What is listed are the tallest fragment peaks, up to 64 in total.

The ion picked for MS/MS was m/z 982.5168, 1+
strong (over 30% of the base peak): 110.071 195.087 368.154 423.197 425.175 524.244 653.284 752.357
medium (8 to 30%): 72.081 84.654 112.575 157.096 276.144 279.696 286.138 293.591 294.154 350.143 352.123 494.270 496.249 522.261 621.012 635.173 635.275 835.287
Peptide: TEHGVEVVL [very high]
Elemental formula: C43H71N11O15
Calculated mass: 981.5131 Da
Explained intensity: 77%
Backbone bonds with an ion: 5 of 8
Source protein: SH2 domain-containing protein 3C (SH2D3C, Q8N5H7)
Protein's organism: Homo sapiens
Residues whose order the peaks leave open: T1-H3, V8-L9
Marked peaks: 368.154 [b3], 425.175 [b4], 524.244 [b5], 653.284 [b6], 752.357 [b7], 635.275 [b6-H2O], 496.249 [a5], 157.096 [int(GV)], 195.087 [int(HG)], 286.138 [int(GVE)], 294.154 [int(HGV)], 423.197 [int(EHGV)], 72.081 [immonium V], 110.071 [immonium H]

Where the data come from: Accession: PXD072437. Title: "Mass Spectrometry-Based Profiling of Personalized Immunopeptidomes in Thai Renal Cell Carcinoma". Species sampled: Homo sapiens. Conditions of this sample: material: kidney tumour tissue; clinical group: renal cell carcinoma; extract: HLA class I immunopeptides (W6/32 immunoprecipitation); fraction: 3. The peptides under study were measured in the absence of a protease digestion step. MS instrument: Q Exactive HF.